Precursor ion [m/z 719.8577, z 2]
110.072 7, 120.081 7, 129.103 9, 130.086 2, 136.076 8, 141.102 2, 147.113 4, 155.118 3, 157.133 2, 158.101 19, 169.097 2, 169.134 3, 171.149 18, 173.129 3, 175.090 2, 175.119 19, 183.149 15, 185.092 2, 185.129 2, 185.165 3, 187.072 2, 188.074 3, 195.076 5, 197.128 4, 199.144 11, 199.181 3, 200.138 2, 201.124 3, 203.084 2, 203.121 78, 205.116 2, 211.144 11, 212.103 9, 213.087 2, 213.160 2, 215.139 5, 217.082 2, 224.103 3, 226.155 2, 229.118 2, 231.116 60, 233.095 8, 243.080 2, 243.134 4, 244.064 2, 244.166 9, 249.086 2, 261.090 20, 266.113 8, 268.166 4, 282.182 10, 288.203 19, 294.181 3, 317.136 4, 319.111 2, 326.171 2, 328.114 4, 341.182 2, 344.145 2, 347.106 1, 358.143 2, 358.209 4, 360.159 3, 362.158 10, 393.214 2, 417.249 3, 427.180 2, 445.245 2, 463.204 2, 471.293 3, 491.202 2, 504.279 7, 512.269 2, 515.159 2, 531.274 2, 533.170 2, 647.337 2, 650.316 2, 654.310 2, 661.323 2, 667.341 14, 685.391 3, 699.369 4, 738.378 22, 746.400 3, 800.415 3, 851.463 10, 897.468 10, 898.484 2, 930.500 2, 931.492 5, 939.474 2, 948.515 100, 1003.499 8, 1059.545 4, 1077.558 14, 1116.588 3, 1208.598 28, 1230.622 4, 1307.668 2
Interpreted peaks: 948.515 y8, 203.121 a2, 231.116 b2, 1208.598 y10, 738.378 y6, 261.090 int ME, 175.119 y1, 288.203 y2, 183.149 int PL-CO, 667.341 y5, 1077.558 y9, 211.144 int PL, 282.182 int PLA, 851.463 y7, 362.158 b3, 233.095 int ME-CO, 136.076 imm(Y), 504.279 y4, 931.492 y8-NH3, 215.139 int EL-CO, 1059.545 y9-H2O, 243.134 int EL, 417.249 y3, 360.159 int VME, 930.500 y8-H2O, 491.202 b4, 1307.668 y11, 445.245 int PLAY, 185.129 int LA, 243.080 int ME-H2O, 157.133 int LA-CO, 344.145 b3-H2O, 661.323 int PLAYSE, 358.143 int MEP, 650.316 y5-NH3, 217.082 int SE, 463.204 a4
Possible sequences: {"MVMEPLAYSELR": "confident, 99%"}
Modified residues: none; Precursor mass error: +0.9 ppm; Intensity explained: 66%; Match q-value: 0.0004; Protein match: Catenin alpha isoform X1 (LOC118280978, A0A9R0DZA4); Protein positions: 295-306; Protein's organism: Spodoptera frugiperda; Order taken from the database: none

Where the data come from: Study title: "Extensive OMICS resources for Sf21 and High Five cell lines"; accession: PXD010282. Species listed for the study: Spodoptera frugiperda and Trichoplusia ni. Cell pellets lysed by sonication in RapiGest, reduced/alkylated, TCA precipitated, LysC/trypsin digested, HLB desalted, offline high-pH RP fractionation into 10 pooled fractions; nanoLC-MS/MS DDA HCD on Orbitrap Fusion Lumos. Enzyme used for proteolysis: trypsin. Where isotope peaks gave a fragment's charge, it was converted to its singly charged m/z.